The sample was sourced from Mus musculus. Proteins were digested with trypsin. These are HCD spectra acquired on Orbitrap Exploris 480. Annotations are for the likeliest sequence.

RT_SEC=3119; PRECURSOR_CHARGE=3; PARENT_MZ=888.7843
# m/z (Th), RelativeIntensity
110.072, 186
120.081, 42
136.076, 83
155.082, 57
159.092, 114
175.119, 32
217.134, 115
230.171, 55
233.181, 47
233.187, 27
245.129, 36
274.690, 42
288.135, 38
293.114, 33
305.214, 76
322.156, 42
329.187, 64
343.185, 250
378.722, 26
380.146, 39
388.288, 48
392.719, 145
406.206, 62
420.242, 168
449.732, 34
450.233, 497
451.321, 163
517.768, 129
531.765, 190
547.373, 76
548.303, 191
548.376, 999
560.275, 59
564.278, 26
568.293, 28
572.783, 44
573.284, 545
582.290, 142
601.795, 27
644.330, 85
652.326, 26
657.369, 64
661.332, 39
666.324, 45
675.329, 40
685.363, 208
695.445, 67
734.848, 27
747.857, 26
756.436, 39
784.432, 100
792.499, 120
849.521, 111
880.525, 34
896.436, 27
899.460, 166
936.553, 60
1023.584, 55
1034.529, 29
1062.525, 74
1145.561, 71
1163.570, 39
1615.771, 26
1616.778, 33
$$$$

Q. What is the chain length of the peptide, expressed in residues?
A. 17 residues.

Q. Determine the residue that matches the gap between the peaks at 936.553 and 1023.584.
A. Observed difference: 87.031. Matching residue: serine (S). Residue mass: 87.032.

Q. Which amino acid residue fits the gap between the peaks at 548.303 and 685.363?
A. Gap of 137.060 observed, consistent with residue mass 137.059 for histidine (H).

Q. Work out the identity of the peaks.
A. 451.321 (y1 +K[TMTpro]); 548.376 (y2 +P); 274.690 (y2++); 695.445 (y3 +F); 792.499 (y4 +P); 849.521 (y5 +G); 936.553 (y6 +S); 1023.584 (y7 +S); 420.242 (b1 +[TMTpro]-D); 548.303 (b2 +Q); 685.363 (b3 +H); 343.185 (b3++); 784.432 (b4 +V); 392.719 (b4++); 899.460 (b5 +D); 450.233 (b5++); 1062.525 (b6 +Y); 531.765 (b6++); 1163.570 (b7 +T); 582.290 (b7++); 675.329 (b8++ +W); 1145.561 (b7-H2O); 573.284 (b7-H2O++); 666.324 (b8-H2O++); 747.857 (b9-H2O++); 657.369 (a3); 756.436 (a4); 1034.529 (a6); 155.082 (int GP); 217.134 (int PF-CO); 245.129 (int PF); 288.135 (int TW); 293.114 (int YE); 380.146 (int DYT); 110.072 (imm. H); 120.081 (imm. F); 136.076 (imm. Y); 159.092 (imm. W); 305.214 (whole tag)

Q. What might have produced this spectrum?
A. [TMTpro]-DQHVDYTWYESSGPFPK[TMTpro], 99%

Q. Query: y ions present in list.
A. y1, y2, y3, y4, y5, y6 and y7.